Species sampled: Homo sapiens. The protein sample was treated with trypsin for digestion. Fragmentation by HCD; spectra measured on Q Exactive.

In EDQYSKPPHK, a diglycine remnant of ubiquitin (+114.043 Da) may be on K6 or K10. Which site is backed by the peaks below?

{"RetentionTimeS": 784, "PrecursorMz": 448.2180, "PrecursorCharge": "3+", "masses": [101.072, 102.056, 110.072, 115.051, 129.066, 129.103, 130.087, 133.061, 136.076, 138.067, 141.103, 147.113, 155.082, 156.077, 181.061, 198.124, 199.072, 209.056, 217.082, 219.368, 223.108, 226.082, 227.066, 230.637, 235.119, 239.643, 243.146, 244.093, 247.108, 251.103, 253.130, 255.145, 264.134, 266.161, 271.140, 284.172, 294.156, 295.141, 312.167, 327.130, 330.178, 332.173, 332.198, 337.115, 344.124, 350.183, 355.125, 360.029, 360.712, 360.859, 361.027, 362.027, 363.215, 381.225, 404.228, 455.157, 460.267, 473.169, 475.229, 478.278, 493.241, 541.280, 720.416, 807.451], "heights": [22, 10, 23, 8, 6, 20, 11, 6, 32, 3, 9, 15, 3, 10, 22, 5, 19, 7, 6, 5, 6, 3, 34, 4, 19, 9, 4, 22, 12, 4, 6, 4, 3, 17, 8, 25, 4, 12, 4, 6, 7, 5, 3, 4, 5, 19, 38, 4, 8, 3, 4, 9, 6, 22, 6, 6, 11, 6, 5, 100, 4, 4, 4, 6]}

Site: K6. Peptide: EDQYSK[+114.0429]PPHK. Agreement with y2+ at 284.172, y3+ at 381.225 and y4+ at 478.278 is found for K6 but not for K10.

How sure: firm, 99%
Annotation:
478.28: y4+
355.13: b3-H2O+
227.07: b2-H2O+
136.08: Y immonium
284.17: y2+
110.07: H immonium
381.23: y3+
101.07: Q immonium
244.09: internal-DQ
129.10: y1-H2O+
235.12: internal-PH
266.16: y2-H2O+
147.11: y1+
460.27: y4-H2O+
130.09: y1-NH3+
102.06: a1+
239.64: y4++
360.71: y5++
330.18: internal-SK[+114.0429]
404.23: y6++
223.11: internal-YS-CO
363.22: y3-H2O+
807.45: y6+
217.08: a2+
332.17: internal-PPH
475.23: internal-YSK[+114.0429]-H2O
720.42: y5+
312.17: internal-SK[+114.0429]-H2O
493.24: internal-YSK[+114.0429]
251.10: internal-YS
541.28: y8-NH3++